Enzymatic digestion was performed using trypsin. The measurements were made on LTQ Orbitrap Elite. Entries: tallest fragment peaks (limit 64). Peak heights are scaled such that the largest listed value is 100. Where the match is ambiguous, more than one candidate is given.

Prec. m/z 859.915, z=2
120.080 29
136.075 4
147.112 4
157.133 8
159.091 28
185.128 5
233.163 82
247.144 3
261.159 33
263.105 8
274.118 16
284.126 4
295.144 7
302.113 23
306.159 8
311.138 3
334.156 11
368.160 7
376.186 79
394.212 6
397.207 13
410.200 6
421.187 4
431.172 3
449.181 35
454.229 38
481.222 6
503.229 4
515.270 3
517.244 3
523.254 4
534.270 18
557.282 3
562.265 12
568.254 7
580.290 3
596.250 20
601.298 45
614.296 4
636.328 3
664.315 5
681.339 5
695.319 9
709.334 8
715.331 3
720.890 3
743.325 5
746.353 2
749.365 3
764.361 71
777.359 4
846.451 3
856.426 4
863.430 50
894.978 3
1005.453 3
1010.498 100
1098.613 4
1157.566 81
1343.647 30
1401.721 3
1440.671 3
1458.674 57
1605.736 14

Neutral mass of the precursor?
First m/z − 1.00728, then × 2: 1717.815 Da.

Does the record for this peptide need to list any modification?
No reportable modification.

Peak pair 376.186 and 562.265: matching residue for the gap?
The difference is 186.079, which corresponds to tryptophan (W), residue mass 186.079.

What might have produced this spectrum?
IFDWFFVYFGYSK (confidence 99%)

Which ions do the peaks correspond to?
120.080 immonium F, 136.075 immonium Y, 147.112 y1+, 159.091 immonium W, 233.163 a2+, 247.144 FV internal, 261.159 b2+, 274.118 DW-CO internal, 295.144 FF internal, 302.113 DW internal, 306.159 WF-CO internal, 311.138 YF internal, 334.156 WF internal, 368.160 YFG internal, 376.186 b3+, 394.212 FFV internal, 397.207 y3+, 449.181 FDW internal, 454.229 y4+, 481.222 WFF internal, 534.270 a4+, 562.265 b4+, 580.290 WFFV internal, 596.250 FDWF internal, 601.298 y5+, 681.339 a5+, 709.334 b5+, 746.353 y6-H2O+, 764.361 y6+, 863.430 y7+, 1010.498 y8+, 1157.566 y9+, 1343.647 y10+, 1440.671 y11-H2O+, 1458.674 y11+, 1605.736 y12+